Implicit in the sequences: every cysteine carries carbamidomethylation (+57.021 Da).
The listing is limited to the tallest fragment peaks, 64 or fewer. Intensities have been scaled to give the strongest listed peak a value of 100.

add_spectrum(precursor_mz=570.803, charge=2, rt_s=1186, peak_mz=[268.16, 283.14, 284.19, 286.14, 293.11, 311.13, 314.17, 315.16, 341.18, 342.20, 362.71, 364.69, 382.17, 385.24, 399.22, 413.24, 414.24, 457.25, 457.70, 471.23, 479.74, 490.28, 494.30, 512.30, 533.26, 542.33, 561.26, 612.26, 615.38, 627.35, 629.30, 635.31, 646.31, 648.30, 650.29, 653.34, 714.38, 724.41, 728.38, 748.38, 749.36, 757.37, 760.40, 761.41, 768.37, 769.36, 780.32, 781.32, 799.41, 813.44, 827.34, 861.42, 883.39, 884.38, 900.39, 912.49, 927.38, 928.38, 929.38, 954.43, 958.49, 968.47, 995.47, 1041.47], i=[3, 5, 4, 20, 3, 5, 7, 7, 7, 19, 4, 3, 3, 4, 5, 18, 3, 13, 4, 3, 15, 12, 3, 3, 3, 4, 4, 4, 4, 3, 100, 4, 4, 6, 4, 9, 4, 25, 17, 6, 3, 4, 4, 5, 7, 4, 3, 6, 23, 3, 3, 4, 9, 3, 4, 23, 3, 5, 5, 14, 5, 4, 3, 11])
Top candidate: VELAVPNADGR
Match probability: 0.65
Not ruled out: -
Neutral mass: 1139.591 Da
Identified fragments:
268.16 internal AVP
283.14 internal PNA
284.19 internal LAV
314.17 internal ELA
315.16 y6++
342.20 b3
364.69 y7++
413.24 b4
494.30 b5-H2O
512.30 b5
612.26 y6-NH3
629.30 y6
728.38 y7
799.41 y8
912.49 y9

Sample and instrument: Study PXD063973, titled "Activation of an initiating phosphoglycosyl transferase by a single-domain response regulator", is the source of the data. Taxon: Myxococcus xanthus DK 1622. Sample details: strain: DK1622 background; material: cells. The digestion used trypsin. MS instrument: Orbitrap Exploris 480 | fragmentation: HCD.